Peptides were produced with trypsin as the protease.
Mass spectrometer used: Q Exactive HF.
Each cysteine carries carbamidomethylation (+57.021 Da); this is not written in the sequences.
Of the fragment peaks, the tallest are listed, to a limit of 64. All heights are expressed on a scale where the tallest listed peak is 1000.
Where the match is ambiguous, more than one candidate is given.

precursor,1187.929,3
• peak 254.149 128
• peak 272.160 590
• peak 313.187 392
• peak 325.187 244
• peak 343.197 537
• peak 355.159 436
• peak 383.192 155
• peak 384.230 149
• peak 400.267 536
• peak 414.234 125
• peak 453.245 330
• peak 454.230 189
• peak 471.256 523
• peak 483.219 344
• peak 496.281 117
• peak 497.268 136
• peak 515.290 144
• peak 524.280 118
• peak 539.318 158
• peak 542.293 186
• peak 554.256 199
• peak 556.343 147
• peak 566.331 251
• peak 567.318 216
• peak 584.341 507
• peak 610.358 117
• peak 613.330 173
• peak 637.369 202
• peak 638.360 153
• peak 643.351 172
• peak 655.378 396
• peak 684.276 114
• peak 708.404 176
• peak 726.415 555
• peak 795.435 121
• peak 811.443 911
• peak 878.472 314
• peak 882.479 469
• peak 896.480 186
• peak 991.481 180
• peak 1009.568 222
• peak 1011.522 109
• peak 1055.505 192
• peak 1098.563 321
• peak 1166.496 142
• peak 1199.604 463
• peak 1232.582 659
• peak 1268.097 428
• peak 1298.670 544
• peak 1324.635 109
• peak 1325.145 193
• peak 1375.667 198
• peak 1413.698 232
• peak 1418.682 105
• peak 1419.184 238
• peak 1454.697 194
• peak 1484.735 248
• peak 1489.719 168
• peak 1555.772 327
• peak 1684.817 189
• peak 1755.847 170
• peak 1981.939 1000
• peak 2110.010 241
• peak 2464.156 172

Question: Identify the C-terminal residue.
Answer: It is lysine (K).

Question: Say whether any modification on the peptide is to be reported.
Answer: No modifications to list.

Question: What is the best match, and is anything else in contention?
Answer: SALAQIAASTIAPAADGAPEAEAADVTSEAPAGADRPK 99%

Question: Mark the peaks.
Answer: y20 (1981.939) | y8 (811.443) | y26++ (1232.582) | b3 (272.160) | b8 (726.415) | y13 (1298.670) | b4 (343.197) | y3 (400.267) | b5 (471.256) | b6 (584.341) | y9 (882.479) | y12 (1199.604) | internal PAAD (355.159) | y27++ (1268.097) | b7 (655.378) | internal LAQ (313.187) | internal PAADGA (483.219) | b5-H2O (453.245) | y16 (1555.772) | y11 (1098.563) | b6-H2O (566.331) | y15 (1484.735) | b4-H2O (325.187) | y22 (2110.010) | y30++ M+1 (1419.184) | y14 (1413.698) | b11-H2O (1009.568) | b6-NH3 (567.318) | b7-H2O (637.369) | y28++ M+1 (1325.145) | y22++ (1055.505) | b5-NH3 (454.230) | y17 (1684.817) | b10-H2O (896.480) | y20++ (991.481) | b8-H2O (708.404) | y6 (643.351) | y26 (2464.156) | y18 (1755.847) | y32++ (1489.719) | a6 (556.343) | y4 (515.290) | b3-H2O (254.149) | b9-H2O (795.435) | y28++ (1324.635) | y10 (1011.522) | y30++ (1418.682)

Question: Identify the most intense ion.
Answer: Assignment for m/z 1981.939: y20, i.e. the last 20 residues (PEAEAADVTSEAPAGADRPK), charge 1+.